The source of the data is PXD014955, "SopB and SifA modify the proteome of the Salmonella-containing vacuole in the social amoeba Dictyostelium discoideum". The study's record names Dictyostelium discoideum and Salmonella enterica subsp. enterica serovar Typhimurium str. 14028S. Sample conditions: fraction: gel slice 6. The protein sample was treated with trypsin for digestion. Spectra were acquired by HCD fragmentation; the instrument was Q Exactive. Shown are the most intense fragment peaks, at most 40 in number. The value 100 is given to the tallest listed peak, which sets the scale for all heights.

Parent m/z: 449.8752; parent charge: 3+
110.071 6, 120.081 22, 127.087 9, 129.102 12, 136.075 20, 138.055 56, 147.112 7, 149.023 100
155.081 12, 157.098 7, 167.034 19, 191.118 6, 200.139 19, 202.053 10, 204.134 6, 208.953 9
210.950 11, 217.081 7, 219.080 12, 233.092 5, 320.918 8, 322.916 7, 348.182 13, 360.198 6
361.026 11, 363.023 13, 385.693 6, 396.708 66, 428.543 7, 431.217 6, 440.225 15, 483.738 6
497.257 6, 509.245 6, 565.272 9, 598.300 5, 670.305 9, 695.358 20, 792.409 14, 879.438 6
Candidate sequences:
* AM[+15.9949]YSSPPTH[+57.0215]GAR (confidence 0.30)
Annotation: [(110.07, "H immonium"), (136.08, "Y immonium"), (155.08, "b2-CH4SO"), (219.08, "b2"), (348.18, "y6 2+"), (396.71, "y7 2+"), (428.54, "precursor-CH4SO 3+"), (431.22, "y8-H2O 2+"), (440.23, "y8 2+"), (483.74, "y9 2+"), (497.26, "y4"), (565.27, "y10 2+"), (598.30, "y5"), (695.36, "y6"), (792.41, "y7"), (879.44, "y8")]